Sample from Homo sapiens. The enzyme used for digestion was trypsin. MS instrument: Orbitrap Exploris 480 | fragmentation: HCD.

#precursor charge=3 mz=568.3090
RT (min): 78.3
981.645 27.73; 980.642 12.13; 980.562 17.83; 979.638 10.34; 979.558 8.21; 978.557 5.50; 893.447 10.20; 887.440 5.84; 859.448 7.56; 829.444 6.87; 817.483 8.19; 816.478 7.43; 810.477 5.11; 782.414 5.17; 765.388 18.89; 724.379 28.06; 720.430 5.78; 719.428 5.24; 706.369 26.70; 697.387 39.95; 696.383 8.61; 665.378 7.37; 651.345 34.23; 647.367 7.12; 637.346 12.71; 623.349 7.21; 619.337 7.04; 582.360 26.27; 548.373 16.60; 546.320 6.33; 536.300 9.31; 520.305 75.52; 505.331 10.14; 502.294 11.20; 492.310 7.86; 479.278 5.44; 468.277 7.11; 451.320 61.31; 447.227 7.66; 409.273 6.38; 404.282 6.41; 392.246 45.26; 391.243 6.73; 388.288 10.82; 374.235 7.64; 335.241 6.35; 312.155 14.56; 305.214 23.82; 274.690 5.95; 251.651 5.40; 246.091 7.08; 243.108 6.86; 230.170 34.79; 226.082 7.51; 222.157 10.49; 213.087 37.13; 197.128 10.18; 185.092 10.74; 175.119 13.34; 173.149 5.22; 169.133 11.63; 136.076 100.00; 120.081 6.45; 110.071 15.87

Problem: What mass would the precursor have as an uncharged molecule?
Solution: A neutral mass of 1701.905 Da follows from (m/z − 1.00728) × 3.

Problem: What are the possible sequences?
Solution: (+304.21)-SQMNQIDMK(+304.21) (very strong, 99%)

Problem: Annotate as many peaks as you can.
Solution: [(305.214, "intact tag"), (392.246, "b(1)"), (451.320, "y(1)"), (492.310, "a(2)"), (502.294, "b(2)-H2O"), (520.305, "b(2)"), (582.360, "y(2)"), (623.349, "a(3)"), (651.345, "b(3)"), (697.387, "y(3)"), (765.388, "b(4)"), (810.477, "y(4)"), (893.447, "b(5)")]

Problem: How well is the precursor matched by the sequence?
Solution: That is an error of +0.7 ppm, since the calculated m/z is 568.3086.